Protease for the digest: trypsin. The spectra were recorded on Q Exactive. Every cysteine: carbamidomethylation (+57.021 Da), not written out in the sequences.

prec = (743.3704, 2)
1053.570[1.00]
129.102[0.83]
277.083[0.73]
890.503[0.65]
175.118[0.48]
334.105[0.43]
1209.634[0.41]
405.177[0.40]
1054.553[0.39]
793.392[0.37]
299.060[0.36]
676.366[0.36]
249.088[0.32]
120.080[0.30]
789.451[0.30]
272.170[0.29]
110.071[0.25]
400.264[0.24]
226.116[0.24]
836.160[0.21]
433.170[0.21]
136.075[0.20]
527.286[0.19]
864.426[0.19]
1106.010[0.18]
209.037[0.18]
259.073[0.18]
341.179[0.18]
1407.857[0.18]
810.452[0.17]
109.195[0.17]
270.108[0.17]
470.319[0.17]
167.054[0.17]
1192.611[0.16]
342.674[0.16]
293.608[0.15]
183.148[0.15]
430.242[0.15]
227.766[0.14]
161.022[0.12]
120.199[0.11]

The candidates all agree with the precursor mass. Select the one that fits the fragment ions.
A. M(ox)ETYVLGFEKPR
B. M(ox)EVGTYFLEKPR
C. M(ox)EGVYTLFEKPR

C. How many b and y ions does each candidate match? 5 for A, 8 for B and 11 for C.

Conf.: 0.99
Fragment matches:
ion	m/z
imm F	120.080
imm Y	136.075
y1	175.118
a2	249.088
b2-H2O	259.073
b3-CH4SO	270.108
y2	272.170
b2	277.083
b3	334.105
y3	400.264
a4	405.177
b4	433.170
y8²⁺	527.286
y5	676.366
y6	789.451
y7	890.503
y8	1053.570